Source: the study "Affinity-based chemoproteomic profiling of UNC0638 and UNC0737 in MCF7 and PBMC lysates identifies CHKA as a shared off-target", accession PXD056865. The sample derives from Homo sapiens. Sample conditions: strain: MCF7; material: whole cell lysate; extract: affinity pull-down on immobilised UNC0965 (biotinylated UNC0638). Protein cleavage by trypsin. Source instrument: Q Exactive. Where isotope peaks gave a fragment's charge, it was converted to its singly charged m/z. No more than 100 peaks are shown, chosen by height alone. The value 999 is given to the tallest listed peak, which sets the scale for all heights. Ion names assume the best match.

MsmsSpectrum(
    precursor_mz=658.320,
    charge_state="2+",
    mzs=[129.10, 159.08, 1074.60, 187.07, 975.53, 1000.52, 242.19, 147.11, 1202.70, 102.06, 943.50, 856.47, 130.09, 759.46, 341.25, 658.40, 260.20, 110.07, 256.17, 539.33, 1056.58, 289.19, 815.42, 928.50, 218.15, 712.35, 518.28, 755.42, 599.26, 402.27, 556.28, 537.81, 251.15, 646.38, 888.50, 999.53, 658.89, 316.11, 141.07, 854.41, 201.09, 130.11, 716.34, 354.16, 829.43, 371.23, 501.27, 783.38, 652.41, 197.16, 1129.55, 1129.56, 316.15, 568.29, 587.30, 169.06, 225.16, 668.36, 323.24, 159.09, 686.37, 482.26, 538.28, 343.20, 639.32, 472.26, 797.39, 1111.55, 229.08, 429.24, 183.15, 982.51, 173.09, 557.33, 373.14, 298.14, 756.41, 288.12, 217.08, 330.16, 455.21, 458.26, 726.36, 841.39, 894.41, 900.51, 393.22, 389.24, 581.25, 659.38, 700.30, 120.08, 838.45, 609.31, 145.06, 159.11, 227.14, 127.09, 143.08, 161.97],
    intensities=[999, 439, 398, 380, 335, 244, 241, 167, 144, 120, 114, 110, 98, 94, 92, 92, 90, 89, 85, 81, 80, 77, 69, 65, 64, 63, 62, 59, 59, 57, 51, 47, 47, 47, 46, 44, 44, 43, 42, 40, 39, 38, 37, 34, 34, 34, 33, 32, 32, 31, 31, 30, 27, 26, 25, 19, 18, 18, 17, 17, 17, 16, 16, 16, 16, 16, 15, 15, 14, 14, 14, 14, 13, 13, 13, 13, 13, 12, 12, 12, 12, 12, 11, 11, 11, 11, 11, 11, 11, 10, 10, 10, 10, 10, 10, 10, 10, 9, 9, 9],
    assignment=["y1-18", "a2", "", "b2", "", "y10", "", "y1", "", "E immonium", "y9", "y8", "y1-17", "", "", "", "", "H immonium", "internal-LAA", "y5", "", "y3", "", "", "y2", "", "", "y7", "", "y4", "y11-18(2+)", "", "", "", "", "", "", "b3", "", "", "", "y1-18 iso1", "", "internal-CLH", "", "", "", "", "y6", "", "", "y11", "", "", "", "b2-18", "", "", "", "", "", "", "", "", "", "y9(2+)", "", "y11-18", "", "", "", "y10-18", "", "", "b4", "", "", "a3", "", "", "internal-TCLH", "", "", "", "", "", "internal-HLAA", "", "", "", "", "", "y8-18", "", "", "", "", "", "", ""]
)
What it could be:
* DAEGSTCLHLAAK, probability 99%
Molecular formula: C54H90N16O20S; Matched intensity: 54%; Protein match: Histone-lysine N-methyltransferase EHMT1 (EHMT1, Q9H9B1); Residues: 836-848; Precursor neutral mass: 1314.625 Da